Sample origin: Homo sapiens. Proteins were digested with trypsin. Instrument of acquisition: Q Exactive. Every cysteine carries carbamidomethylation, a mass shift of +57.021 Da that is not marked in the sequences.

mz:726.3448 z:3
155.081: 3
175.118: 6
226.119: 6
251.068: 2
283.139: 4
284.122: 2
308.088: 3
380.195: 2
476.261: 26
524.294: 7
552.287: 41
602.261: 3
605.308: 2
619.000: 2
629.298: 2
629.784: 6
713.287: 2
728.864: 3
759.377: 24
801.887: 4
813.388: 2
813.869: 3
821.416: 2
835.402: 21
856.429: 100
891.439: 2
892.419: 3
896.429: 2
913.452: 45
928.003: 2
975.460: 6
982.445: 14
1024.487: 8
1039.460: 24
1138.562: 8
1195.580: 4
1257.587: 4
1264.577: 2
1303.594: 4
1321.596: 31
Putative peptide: RGPP[Oxidation]GAPGEM[Oxidation]GPQGPPGEPGFR - unlikely, 30%
Measured neutral mass: 2176.013 Da
Assignments: 856.429 y8+; 913.452 y9+; 552.287 b6+; 1321.596 b14+; 476.261 y4+; 759.377 y7+; 1039.460 b11+; 835.402 b9+; 982.445 b10+; 1138.562 y11+; 1024.487 y10-NH3+; 524.294 a6+; 175.118 y1+; 226.119 PQ internal; 975.460 b11-CH4SO+; 283.139 GPQ internal; 1195.580 y12+; 1303.594 b14-H2O+; 1257.587 b14-CH4SO+; 155.081 GP internal; 1264.577 b13+; 380.195 y7++; 896.429 y9-NH3+; 284.122 PGE internal; 605.308 y5+